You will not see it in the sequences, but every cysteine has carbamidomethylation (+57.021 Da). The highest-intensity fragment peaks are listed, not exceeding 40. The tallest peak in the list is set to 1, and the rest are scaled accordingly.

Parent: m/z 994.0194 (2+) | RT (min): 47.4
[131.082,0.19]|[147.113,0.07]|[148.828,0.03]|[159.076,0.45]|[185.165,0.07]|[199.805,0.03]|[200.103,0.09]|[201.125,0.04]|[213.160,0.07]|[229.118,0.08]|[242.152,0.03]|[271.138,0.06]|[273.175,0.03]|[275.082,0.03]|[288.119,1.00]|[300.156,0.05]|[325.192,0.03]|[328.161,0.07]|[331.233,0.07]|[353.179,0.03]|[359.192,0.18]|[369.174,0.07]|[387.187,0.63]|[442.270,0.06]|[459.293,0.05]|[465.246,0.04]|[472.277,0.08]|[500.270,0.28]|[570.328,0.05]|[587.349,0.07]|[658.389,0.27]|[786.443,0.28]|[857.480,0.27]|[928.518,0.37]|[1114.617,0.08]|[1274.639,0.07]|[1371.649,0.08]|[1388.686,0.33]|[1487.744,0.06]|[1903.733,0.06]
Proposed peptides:
* SAEVIVNCSVAAGAAQQLAK (confidence 0.99)
PTMs: only the fixed ones
Error: +1.9 ppm
Cleavages seen: 15 of 19
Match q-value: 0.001
Source protein: methylaspartate ammonia-lyase (TPE_1176, S6A3L3)
Protein positions: 367-386
Observed mass: 1986.024 Da
Peak annotations:
[131.082,0.19] <a2>|[147.113,0.07] <y1>|[148.828,0.03] <none>|[159.076,0.45] <b2>|[185.165,0.07] <int(VI-28)>|[199.805,0.03] <none>|[200.103,0.09] <int(AQ)>|[201.125,0.04] <y2-17>|[213.160,0.07] <int(VI)>|[229.118,0.08] <int(EV)>|[242.152,0.03] <int(QL)>|[271.138,0.06] <int(AAQ)>|[273.175,0.03] <none>|[275.082,0.03] <int(NC)>|[288.119,1.00] <b3>|[300.156,0.05] <int(AEV)>|[325.192,0.03] <none>|[328.161,0.07] <int(AQQ)>|[331.233,0.07] <y3>|[353.179,0.03] <none>|[359.192,0.18] <a4>|[369.174,0.07] <b4-18>|[387.187,0.63] <b4>|[442.270,0.06] <y4-17>|[459.293,0.05] <y4>|[465.246,0.04] <none>|[472.277,0.08] <a5>|[500.270,0.28] <b5>|[570.328,0.05] <y5-17>|[587.349,0.07] <y5>|[658.389,0.27] <y6>|[786.443,0.28] <y8>|[857.480,0.27] <y9>|[928.518,0.37] <y10>|[1114.617,0.08] <y12>|[1274.639,0.07] <y13>|[1371.649,0.08] <y14-17>|[1388.686,0.33] <y14>|[1487.744,0.06] <y15>|[1903.733,0.06] <none>

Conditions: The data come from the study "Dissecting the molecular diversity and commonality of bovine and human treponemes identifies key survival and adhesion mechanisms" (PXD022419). Experimental condition: organism: Treponema pedis; material: cell pellet. Proteins were digested with trypsin. The measurements were made on Q Exactive.